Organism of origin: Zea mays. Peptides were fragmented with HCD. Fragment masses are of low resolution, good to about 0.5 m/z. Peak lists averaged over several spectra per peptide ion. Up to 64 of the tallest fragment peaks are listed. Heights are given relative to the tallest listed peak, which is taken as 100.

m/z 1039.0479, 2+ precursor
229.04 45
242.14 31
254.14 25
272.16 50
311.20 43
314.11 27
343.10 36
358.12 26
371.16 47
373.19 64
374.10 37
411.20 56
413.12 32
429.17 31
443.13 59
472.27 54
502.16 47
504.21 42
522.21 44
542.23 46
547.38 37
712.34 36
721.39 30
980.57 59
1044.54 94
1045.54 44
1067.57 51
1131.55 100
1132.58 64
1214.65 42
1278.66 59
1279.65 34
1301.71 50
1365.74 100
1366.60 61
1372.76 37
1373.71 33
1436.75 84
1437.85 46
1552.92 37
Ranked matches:
1. LEVEGLASFSPM[Oxidation]EQAVLLK 0.90
Mods: oxidation on M12
Chemical formula: C93H153N21O30S
Matched intensity: 46%
Order taken from the database: L1-L6, P11-A15, L17-K19
Interpreted peaks: 242.14 = y2-H2O, 314.11 = a3, 373.19 = y3, 472.27 = y4, 712.34 = b7, 1044.54 = y9, 1045.54 = y9 M+1, 1131.55 = y10, 1132.58 = y10 M+1, 1278.66 = y11, 1279.65 = y11 M+1, 1365.74 = y12, 1366.60 = y12 M+1, 1436.75 = y13, 1437.85 = y13 M+1